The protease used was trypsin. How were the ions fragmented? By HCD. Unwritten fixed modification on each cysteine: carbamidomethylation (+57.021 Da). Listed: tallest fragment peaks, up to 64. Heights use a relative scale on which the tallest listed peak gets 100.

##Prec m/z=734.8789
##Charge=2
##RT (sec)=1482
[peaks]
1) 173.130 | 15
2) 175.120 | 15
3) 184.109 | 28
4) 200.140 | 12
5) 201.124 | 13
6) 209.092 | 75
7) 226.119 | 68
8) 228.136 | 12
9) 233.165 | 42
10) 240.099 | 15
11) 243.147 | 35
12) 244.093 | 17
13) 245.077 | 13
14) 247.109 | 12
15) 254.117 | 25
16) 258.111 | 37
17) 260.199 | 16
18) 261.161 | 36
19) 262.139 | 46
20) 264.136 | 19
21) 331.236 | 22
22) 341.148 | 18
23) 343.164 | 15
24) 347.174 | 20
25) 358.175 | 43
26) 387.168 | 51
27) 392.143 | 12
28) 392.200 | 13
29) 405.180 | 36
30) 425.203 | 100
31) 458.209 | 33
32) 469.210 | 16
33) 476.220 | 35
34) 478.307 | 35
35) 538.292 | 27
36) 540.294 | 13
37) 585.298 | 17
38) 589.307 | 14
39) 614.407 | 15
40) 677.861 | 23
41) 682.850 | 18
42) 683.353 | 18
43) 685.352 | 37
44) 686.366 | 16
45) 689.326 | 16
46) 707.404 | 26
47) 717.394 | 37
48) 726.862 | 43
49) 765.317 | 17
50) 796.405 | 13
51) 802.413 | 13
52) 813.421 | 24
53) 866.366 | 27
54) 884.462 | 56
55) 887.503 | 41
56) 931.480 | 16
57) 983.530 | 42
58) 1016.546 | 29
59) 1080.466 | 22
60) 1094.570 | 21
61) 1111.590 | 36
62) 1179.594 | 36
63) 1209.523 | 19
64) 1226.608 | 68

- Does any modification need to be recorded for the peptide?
  None to report.

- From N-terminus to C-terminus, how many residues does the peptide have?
  The peptide has 12 residues.

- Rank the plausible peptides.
  NKDQVAQFIYDK (confidence 0.99)

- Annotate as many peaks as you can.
  425.203 = y3; 1226.608 = y10; 226.119 = b2-NH3; 884.462 = y7; 262.139 = y2; 358.175 = b3; 983.530 = y8; 685.352 = y5; 1111.590 = y9; 243.147 = b2; 538.292 = y4; 813.421 = y6; 677.861 = y11(2+); 1094.570 = y9-NH3; 347.174 = internal AQF; 341.148 = b3-NH3; 585.298 = b5; 931.480 = b8; 469.210 = b4-NH3; 343.164 = internal DQV; 796.405 = y6-NH3

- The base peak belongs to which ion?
  The ion observed at m/z 425.203 is y3. It represents the last 3 residues (YDK), charge 1+.

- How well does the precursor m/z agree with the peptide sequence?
  theoretical_mz=734.8752; error=+5.1 ppm.